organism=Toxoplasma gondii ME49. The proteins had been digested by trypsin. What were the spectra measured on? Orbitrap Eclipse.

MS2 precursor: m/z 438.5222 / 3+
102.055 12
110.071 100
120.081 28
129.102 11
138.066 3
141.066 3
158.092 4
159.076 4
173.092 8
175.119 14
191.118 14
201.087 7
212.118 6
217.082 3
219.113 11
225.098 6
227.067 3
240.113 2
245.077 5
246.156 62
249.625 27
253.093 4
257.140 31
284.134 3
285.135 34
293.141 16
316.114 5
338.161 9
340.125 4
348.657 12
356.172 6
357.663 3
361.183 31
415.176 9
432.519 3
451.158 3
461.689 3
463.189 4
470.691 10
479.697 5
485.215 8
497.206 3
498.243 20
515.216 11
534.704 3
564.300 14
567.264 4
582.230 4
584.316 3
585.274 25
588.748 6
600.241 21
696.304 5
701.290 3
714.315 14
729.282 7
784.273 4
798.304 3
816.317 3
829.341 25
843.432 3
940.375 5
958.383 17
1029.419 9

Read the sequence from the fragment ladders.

The precursor has m/z 438.5222 and charge 3+, which gives a neutral mass of 1312.545 Da.

With water plus a proton (19.018) as the starting point, the y ladder from the C-terminus reads:
y1 175.119: +156.101 = R
y2 246.156: +71.037 = A
y3 361.183: +115.027 = D
y4 498.243: +137.060 = H
y5 585.274: +87.031 = S
y6 714.315: +129.041 = E
y7 829.341: +115.026 = D
y8 958.383: +129.042 = E
y9 1029.419: +71.036 = A
From the last y ion to the intact peptide (MH+): 284.13 = tentatively F + H, order unknown

b series (read from the N-terminus; start 1.007, a proton):
b2 285.135: +284.128 = tentatively F + H, order unknown
b3 356.172: +71.037 = A
b4 485.215: +129.043 = E
b5 600.241: +115.026 = D
b6 729.282: +129.041 = E
b7 816.317: +87.035 = S

Reading, N- to C-terminus: [gap 284.128]AEDESHDAR (unresolved stretches are given as masses).

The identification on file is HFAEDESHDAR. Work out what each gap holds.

- HF: calculated 284.127, observed 284.128
The whole peptide comes to 1312.543 Da, against 1312.545 measured.

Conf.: near certain
Fragment ions: 175.119 -> y1 | 246.156 -> y2 | 361.183 -> y3 | 498.243 -> y4 | 249.625 -> y4^2 | 585.274 -> y5 | 293.141 -> y5^2 | 714.315 -> y6 | 357.663 -> y6^2 | 829.341 -> y7 | 415.176 -> y7^2 | 958.383 -> y8 | 479.697 -> y8^2 | 1029.419 -> y9 | 515.216 -> y9^2 | 588.748 -> y10^2 | 285.135 -> b2 | 356.172 -> b3 | 485.215 -> b4 | 600.241 -> b5 | 729.282 -> b6 | 816.317 -> b7 | 534.704 -> b9^2 | 158.092 -> y1-17 | 567.264 -> y5-18 | 284.134 -> y5-18^2 | 696.304 -> y6-18 | 348.657 -> y6-18^2 | 940.375 -> y8-18 | 470.691 -> y8-18^2 | 338.161 -> b3-18 | 582.230 -> b5-18 | 798.304 -> b7-18 | 257.140 -> a2 | 701.290 -> a6 | 432.519 -> p-18^3 | 173.092 -> int(AE-28) | 191.118 -> int(FA-28) | 201.087 -> int(AE) | 217.082 -> int(ES) | 219.113 -> int(FA) | 225.098 -> int(SH) | 227.067 -> int(ED-18) | 245.077 -> int(ED) | 253.093 -> int(HD) | 316.114 -> int(AED) | 340.125 -> int(SHD) | 102.055 -> imm. E | 110.071 -> imm. H | 120.081 -> imm. F